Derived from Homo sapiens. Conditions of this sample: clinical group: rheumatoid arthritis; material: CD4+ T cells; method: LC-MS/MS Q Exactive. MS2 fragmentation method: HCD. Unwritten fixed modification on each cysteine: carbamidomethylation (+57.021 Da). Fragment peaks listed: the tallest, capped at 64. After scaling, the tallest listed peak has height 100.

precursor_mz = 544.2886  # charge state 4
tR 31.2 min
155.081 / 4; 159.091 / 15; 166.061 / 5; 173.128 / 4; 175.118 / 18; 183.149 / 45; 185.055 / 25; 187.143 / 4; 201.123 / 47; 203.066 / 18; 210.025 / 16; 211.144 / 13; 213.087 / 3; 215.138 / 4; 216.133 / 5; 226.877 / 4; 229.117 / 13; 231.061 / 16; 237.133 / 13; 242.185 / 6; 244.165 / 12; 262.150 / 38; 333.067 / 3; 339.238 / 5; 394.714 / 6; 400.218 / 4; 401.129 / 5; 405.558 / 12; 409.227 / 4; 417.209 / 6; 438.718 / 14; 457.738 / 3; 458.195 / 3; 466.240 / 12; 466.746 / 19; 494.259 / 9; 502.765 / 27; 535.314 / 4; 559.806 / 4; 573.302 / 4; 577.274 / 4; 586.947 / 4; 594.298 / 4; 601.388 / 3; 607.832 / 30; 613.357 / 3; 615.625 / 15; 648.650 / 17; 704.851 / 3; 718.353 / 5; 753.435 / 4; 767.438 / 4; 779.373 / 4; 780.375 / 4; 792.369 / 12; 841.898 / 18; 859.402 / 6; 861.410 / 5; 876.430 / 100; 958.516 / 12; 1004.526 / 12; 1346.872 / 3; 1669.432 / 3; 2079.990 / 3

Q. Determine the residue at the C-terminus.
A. Residue: arginine (R).

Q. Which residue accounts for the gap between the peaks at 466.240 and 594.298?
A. The peaks are 128.058 apart, matching glutamine (Q) with residue mass 128.059.

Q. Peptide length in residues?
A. 19 residues.

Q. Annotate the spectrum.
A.
* 175.118 = y1
* 262.150 = y2
* 466.240 = y4
* 594.298 = y5
* 779.373 = y7
* 876.430 = y8
* 438.718 = y8^2
* 1004.526 = y9
* 502.765 = y9^2
* 607.832 = y11^2
* 405.558 = y11^3
* 231.061 = b2
* 861.410 = b7
* 577.274 = y5-17
* 859.402 = y8-17
* 401.129 = b4-18
* 203.066 = a2
* 155.081 = PG internal
* 183.149 = PI-28 internal
* 211.144 = PI internal
* 216.133 = SK internal
* 242.185 = IK internal
* 339.238 = PIK internal
* 159.091 = W immonium

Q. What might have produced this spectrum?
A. DDTSKKWVPIKPGQQGFSR
Probability correct: 0.99
Close rivals: none

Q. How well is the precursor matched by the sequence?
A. Theoretical m/z = 544.2893, thus error = -1.2 ppm.